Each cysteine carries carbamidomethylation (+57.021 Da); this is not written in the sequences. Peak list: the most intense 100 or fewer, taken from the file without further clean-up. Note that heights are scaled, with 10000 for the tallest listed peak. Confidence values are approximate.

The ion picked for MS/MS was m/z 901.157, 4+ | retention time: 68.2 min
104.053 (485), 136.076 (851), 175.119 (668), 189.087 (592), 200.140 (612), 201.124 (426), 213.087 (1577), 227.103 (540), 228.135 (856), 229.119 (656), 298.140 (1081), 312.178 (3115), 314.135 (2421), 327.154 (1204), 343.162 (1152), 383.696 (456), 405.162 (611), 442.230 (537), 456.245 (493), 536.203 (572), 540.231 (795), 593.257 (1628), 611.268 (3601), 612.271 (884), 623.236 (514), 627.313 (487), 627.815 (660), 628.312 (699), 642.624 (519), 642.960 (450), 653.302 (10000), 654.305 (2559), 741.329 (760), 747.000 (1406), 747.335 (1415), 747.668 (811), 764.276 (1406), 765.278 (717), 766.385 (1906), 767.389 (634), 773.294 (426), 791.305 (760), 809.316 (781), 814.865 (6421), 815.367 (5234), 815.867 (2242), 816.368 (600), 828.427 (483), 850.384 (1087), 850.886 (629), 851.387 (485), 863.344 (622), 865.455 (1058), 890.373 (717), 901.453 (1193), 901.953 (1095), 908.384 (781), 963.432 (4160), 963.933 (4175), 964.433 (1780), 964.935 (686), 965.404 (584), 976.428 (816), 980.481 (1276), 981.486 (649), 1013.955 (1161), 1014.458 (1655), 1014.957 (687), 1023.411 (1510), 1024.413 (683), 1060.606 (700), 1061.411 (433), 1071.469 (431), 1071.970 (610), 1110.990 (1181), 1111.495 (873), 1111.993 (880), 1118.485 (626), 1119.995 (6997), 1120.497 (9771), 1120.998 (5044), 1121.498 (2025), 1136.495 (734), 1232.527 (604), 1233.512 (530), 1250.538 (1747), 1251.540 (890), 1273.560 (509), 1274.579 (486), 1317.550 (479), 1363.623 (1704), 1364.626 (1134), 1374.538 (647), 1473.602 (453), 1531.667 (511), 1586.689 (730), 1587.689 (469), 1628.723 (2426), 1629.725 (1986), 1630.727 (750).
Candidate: TSSEMSWVDLNIPDTPEAPPCYMDVIPEDHR
Confidence: high, 99%
Calculated mass: 3600.5847 Da | Organism: Homo sapiens | Measured neutral mass: 3600.599 Da
Annotated peaks:
  104.053 immonium M
  136.076 immonium Y
  175.119 y1
  189.087 b2
  200.140 int LN-CO
  201.124 int DL-CO
  213.087 int PD
  227.103 int PE
  228.135 int LN
  229.119 int DL
  298.140 int PEA
  312.178 y2
  314.135 int PDT
  327.154 y5++
  343.162 int DLN
  383.696 y6++
  405.162 b4
  442.230 int VDLN
  456.245 int DLNI
  536.203 b5
  540.231 int PDTPE
  611.268 int PDTPEA
  612.271 int PDTPEA isotope
  623.236 b6
  642.624 y16+++
  642.960 y16+++ isotope
  653.302 y5
  654.305 y5 isotope
  747.000 y19+++
  747.335 y19+++ isotope
  747.668 y19+++ 2nd isotope
  764.276 int PPCYMD
  765.278 int PPCYMD isotope
  766.385 y6
  767.389 y6 isotope
  791.305 b7-H2O
  809.316 b7
  814.865 y13++
  815.367 y13++ isotope
  815.867 y13++ 2nd isotope
  816.368 y13++ 3rd isotope
  850.384 y14++
  850.886 y14++ isotope
  851.387 y14++ 2nd isotope
  865.455 y7
  890.373 b8-H2O
  908.384 b8
  963.432 y16++
  963.933 y16++ isotope
  964.433 y16++ 2nd isotope
  964.935 y16++ 3rd isotope
  980.481 y8
  981.486 y8 isotope
  1013.955 y17++
  1014.458 y17++ isotope
  1014.957 y17++ 2nd isotope
  1023.411 b9
  1024.413 b9 isotope
  1071.469 y18++
  1071.970 y18++ isotope
  1110.990 y19-H2O++
  1111.495 y19-H2O++ isotope
  1111.993 y19-H2O++ 2nd isotope
  1118.485 b10-H2O
  1119.995 y19++
  1120.497 y19++ isotope
  1120.998 y19++ 2nd isotope
  1121.498 y19++ 3rd isotope
  1136.495 b10
  1232.527 b11-H2O
  1233.512 b11-NH3
  1250.538 b11
  1251.540 b11 isotope
  1363.623 b12
  1364.626 b12 isotope
  1531.667 y12
  1628.723 y13
  1629.725 y13 isotope
  1630.727 y13 2nd isotope

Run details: This one is from Homo sapiens. Sample details: strain: U2OS; material: cells; method: Q Exactive HF; fraction: F4. Proteins were cut into peptides with trypsin. Precursor fragmentation: HCD.